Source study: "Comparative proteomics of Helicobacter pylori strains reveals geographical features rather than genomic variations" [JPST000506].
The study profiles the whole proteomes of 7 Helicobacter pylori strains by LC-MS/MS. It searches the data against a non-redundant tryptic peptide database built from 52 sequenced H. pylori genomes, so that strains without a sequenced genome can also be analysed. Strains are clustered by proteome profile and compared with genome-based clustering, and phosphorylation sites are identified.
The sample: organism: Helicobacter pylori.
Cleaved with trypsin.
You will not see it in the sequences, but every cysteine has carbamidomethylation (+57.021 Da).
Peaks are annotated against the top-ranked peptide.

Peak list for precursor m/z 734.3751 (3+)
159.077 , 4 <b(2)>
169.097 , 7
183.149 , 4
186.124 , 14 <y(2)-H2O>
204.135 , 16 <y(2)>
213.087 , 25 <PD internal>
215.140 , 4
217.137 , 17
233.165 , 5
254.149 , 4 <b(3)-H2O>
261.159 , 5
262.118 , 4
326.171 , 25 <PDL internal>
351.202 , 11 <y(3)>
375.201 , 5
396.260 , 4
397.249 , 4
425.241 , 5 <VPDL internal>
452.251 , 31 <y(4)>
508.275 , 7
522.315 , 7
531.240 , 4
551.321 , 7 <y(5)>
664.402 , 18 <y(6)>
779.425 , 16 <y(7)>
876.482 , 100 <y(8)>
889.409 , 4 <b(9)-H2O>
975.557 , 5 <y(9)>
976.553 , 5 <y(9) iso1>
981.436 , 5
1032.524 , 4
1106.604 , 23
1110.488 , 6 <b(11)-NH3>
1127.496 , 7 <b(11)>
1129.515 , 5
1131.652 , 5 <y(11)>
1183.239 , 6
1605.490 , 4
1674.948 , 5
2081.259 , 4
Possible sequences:
1) ASLSGSQEFYGVVPDLVTFGK - high
Modifications: none; Molecular formula: C101H153N23O32; Matched intensity: 70%; Bonds covered: 11 of 20; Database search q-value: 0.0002; Protein's organism: Helicobacter pylori; Order not shown by the fragments: A1-S2, L3-Y10, G20-K21